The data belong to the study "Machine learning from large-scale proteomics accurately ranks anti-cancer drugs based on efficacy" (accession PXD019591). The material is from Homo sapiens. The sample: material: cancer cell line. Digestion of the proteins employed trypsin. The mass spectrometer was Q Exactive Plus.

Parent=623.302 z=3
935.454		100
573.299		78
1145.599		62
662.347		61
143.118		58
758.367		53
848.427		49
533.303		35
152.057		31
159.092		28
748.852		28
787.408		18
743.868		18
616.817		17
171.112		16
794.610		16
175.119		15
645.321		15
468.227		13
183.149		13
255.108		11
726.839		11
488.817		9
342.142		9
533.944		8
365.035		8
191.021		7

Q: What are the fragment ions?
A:
ion	m/z
y1 +R	175.119
y4 +ETK	533.303
y5 +E	662.347
y6 +W	848.427
y7 +S	935.454
y7^2+	468.227
y9 +PL	1145.599
y9^2+	573.299
y10^2+ +S	616.817
y11^2+ +G	645.321
b2 +GL	171.112
y13-98^2+	743.868
a2	143.118
immonium W	159.092

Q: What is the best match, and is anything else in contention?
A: GLLS(+79.97)QGSPLSWEETKR
Confidence: 0.98
Also possible: n/a

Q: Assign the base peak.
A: You are looking at y7 at m/z 935.454, which corresponds to the last 7 residues (SWEETKR), charge 1+.